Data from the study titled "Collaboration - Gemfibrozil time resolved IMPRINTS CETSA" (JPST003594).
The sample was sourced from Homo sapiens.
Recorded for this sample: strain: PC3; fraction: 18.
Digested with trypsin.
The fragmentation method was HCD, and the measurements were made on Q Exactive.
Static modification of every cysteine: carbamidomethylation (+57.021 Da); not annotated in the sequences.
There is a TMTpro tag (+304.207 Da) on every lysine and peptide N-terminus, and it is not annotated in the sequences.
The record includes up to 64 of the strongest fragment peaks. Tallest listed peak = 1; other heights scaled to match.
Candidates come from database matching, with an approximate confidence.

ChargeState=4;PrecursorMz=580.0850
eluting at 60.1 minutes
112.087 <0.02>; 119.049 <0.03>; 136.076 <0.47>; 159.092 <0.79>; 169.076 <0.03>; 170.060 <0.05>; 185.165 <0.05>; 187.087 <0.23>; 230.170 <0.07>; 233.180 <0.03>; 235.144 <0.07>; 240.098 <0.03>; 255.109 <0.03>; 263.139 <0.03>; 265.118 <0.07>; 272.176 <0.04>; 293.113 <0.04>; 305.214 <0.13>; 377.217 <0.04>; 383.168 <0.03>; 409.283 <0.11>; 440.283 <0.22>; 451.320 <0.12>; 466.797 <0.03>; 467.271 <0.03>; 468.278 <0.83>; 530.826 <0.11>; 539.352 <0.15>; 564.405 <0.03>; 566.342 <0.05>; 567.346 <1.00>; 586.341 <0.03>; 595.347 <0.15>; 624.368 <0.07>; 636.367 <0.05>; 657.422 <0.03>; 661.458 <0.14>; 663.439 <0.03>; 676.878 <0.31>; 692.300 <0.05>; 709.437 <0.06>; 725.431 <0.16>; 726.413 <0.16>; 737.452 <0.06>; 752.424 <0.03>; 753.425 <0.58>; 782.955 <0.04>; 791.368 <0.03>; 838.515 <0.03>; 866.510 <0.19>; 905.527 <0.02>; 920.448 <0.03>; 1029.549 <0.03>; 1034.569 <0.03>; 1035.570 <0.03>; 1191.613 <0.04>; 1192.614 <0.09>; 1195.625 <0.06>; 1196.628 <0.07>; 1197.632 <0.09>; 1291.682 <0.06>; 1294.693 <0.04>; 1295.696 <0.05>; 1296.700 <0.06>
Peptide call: YVWLVYEQDRPLK
Certainty: secure
Mods: only the fixed ones; Matched intensity: 76%; Bond coverage: 12 of 12; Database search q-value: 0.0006; Protein match: Phosphatidylethanolamine-binding protein 1 (PEBP1, P30086); Protein positions: 120-132; Precursor neutral mass: 2316.311 Da; Order taken from the database: none
What each peak is:
112.087 <0.02> [imm R-NH3]; 119.049 <0.03> [?]; 136.076 <0.47> [imm Y]; 159.092 <0.79> [imm W]; 169.076 <0.03> [?]; 170.060 <0.05> [?]; 185.165 <0.05> [?]; 187.087 <0.23> [?]; 230.170 <0.07> [?]; 233.180 <0.03> [?]; 235.144 <0.07> [int(VY-CO)]; 240.098 <0.03> [?]; 255.109 <0.03> [?]; 263.139 <0.03> [int(VY)]; 265.118 <0.07> [int(YE-CO)]; 272.176 <0.04> [?]; 293.113 <0.04> [int(YE)]; 305.214 <0.13> [whole tag]; 377.217 <0.04> [?]; 383.168 <0.03> [?]; 409.283 <0.11> [y4++]; 440.283 <0.22> [a1]; 451.320 <0.12> [y1]; 466.797 <0.03> [y5++]; 467.271 <0.03> [?]; 468.278 <0.83> [b1]; 530.826 <0.11> [y6++]; 539.352 <0.15> [a2]; 564.405 <0.03> [y2]; 566.342 <0.05> [?]; 567.346 <1.00> [b2]; 586.341 <0.03> [y7-H2O++]; 595.347 <0.15> [y7++]; 624.368 <0.07> [?]; 636.367 <0.05> [?]; 657.422 <0.03> [?]; 661.458 <0.14> [y3]; 663.439 <0.03> [?]; 676.878 <0.31> [y8++]; 692.300 <0.05> [?]; 709.437 <0.06> [?]; 725.431 <0.16> [a3]; 726.413 <0.16> [y9++]; 737.452 <0.06> [?]; 752.424 <0.03> [?]; 753.425 <0.58> [b3]; 782.955 <0.04> [y10++]; 791.368 <0.03> [?]; 838.515 <0.03> [a4]; 866.510 <0.19> [b4]; 905.527 <0.02> [?]; 920.448 <0.03> [?]; 1029.549 <0.03> [?]; 1034.569 <0.03> [?]; 1035.570 <0.03> [?]; 1191.613 <0.04> [?]; 1192.614 <0.09> [?]; 1195.625 <0.06> [?]; 1196.628 <0.07> [?]; 1197.632 <0.09> [?]; 1291.682 <0.06> [?]; 1294.693 <0.04> [?]; 1295.696 <0.05> [?]; 1296.700 <0.06> [?]